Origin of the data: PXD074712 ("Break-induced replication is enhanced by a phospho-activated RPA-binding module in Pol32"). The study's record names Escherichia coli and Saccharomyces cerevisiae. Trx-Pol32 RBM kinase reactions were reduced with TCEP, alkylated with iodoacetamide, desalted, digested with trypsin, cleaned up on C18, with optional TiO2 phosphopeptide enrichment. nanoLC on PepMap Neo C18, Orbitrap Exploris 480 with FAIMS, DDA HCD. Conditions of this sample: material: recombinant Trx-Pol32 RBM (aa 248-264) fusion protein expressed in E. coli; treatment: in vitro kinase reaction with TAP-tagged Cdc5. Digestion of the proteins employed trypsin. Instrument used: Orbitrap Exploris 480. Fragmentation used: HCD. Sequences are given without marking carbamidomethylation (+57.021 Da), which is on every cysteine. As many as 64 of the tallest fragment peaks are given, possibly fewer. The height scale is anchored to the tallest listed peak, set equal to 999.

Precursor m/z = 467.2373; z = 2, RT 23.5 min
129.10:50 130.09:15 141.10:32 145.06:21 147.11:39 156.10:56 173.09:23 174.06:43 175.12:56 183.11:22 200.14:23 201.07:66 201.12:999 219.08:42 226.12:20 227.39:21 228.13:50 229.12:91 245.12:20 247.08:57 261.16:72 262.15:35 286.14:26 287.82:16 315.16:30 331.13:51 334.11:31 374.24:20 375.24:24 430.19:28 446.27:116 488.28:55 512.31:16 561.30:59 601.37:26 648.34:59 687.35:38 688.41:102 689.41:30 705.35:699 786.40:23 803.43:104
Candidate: DIGSDAISR, confident
Mods: none | Calculated mass: 932.4563 Da | Precursor error: +4.0 ppm | Intensity explained: 67% | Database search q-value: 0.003 | Taxon: Escherichia coli | Specificity: one end was not made by the enzyme
Assigned peaks: internal GS at 145.06 | y1 at 175.12 | a2 at 201.12 | b2 at 229.12 | y2-NH3 at 245.12 | y2 at 262.15 | b3 at 286.14 | internal GSDA at 331.13 | y3 at 375.24 | y4 at 446.27 | y5 at 561.30 | y6 at 648.34 | y7-H2O at 687.35 | y7 at 705.35